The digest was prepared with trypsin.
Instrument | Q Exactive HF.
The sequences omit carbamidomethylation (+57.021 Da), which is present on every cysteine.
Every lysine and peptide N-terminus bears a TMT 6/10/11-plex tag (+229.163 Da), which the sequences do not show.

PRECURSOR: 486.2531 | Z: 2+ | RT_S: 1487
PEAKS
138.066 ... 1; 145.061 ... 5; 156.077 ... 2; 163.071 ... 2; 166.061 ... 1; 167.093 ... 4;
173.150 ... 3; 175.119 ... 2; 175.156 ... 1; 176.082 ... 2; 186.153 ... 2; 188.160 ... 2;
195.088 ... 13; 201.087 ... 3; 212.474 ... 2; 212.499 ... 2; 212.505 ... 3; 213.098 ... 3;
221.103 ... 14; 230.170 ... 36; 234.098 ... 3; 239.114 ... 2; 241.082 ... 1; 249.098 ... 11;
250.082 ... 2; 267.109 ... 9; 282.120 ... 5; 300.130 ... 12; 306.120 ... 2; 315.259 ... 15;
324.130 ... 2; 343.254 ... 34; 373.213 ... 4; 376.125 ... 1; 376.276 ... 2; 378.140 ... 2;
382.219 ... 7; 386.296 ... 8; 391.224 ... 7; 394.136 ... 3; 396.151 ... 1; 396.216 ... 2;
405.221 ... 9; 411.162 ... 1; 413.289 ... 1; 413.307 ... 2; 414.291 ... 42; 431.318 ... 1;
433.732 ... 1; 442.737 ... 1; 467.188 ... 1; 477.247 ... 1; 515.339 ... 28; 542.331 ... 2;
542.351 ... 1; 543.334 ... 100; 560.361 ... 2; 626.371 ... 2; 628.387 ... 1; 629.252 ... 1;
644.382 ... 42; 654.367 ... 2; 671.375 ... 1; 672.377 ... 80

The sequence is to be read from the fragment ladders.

A precursor at m/z 486.2531 with charge 2+ means a neutral mass of 970.492 Da.

Start at 19.018 (water plus a proton) and follow the y series from the C-terminus:
y2 163.071: +144.053 = a gap consistent with G + S
y3 300.130: +137.059 = H
y? 629.252: +329.122 = a gap, left open
Last y ion to whole peptide (MH+): 342.25 = L/I with the terminal +229.16

Beginning at a proton (1.007), read the b ions from the N-terminus:
b1 343.254: +342.247 = L/I with the terminal +229.16
b2 414.291: +71.037 = A
b3 543.334: +129.043 = E
b4 672.377: +129.043 = E
Interval from the last b ion to the full peptide (MH+ less H2O): 281.11 = a gap, left open

What the steps support is LAEEH(144.053 Da); they leave the rest open. I and L are not distinguished.

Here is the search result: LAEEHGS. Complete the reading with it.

144.053 = GS (calculated 144.053)
Whole peptide: calculated 970.492 Da, measured 970.492.

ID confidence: 99%
Assignments:
543.334 b3
672.377 b4
414.291 b2
644.382 a4
230.170 tag ion
343.254 b1
515.339 a3
315.259 a1
195.088 int. HG
300.130 y3
249.098 int. EH-H2O
405.221 b5²⁺
267.109 int. EH
386.296 a2
282.120 y3-H2O
145.061 y2-H2O
167.093 int. HG-CO
201.087 int. AE
654.367 b4-H2O
396.216 b5-H2O²⁺
378.140 int. EEH-H2O
163.071 y2
239.114 int. EH-CO
324.130 int. EHG
306.120 int. EHG-H2O
433.732 b6²⁺
411.162 y4-H2O
477.247 prec-H2O²⁺
396.151 int. EEH
467.188 int. AEEH
629.252 y6